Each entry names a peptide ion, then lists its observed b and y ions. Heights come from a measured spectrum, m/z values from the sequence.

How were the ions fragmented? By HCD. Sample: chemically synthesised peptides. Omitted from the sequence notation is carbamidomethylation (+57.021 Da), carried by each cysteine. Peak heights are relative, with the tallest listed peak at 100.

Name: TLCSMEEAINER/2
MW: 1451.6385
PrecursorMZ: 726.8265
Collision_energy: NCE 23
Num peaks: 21
175.12 3 y1+
215.14 17 b2+
304.16 4 y2+
375.17 12 b3+
418.20 22 y3+
462.20 4 b4+
531.29 11 y4+
593.24 4 b5+
602.33 16 y5+
619.76 100 y10++
676.30 5 y11++
722.28 4 b6+
731.37 18 y6+
851.33 4 b7+
860.41 29 y7+
922.36 6 b8+
991.45 16 y8+
1035.45 5 b9+
1078.48 35 y9+
1238.51 35 y10+
1278.53 1 b11+

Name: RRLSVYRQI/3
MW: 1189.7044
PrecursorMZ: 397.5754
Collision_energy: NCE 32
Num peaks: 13
132.10 16 y1+
157.11 40 b2++
213.65 7 b3++
257.17 11 b4++
306.70 29 b5++
388.23 49 b6++
416.26 22 y3+
466.28 36 b7++
579.32 100 y4+
678.39 24 y5+
765.43 29 y6+
775.46 7 b6+
878.51 13 y7+

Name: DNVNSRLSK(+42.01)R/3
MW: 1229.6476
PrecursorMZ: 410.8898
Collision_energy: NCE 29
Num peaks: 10
175.12 11 y1+
230.08 22 b2+
345.22 4 y2+
351.22 4 y5++
394.74 59 y6++
432.26 13 y3+
451.76 100 y7++
501.30 100 y8++
545.34 10 y4+
558.32 14 y9++

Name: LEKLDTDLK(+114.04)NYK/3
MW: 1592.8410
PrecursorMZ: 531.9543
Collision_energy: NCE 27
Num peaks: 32
147.11 19 y1+
243.13 32 b2+
300.17 2 b5++
310.18 20 y2+
333.68 7 y4++
350.70 3 b6++
371.23 9 b3+
390.22 37 y5++
408.21 28 b7++
424.22 52 y3+
447.74 6 y6++
464.75 4 b8++
484.31 10 b4+
498.26 23 y7++
555.77 5 y8++
585.82 9 b9++
599.34 28 b5+
612.32 8 y9++
642.84 4 b10++
666.36 77 y4+
676.36 100 y10++
700.39 7 b6+
724.38 6 b11++
740.89 92 y11++
779.44 28 y5+
815.41 60 b7+
894.47 12 y6+
928.50 10 b8+
995.52 6 y7+
1110.54 7 y8+
1170.64 1 b9+
1223.63 5 y9+

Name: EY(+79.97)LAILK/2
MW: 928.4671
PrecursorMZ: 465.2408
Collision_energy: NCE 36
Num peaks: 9
147.11 100 y1+
260.20 93 y2+
373.08 15 b2+
373.28 22 y3+
444.32 26 y4+
486.16 18 b3+
557.20 16 b4+
557.40 13 y5+
800.43 3 y6+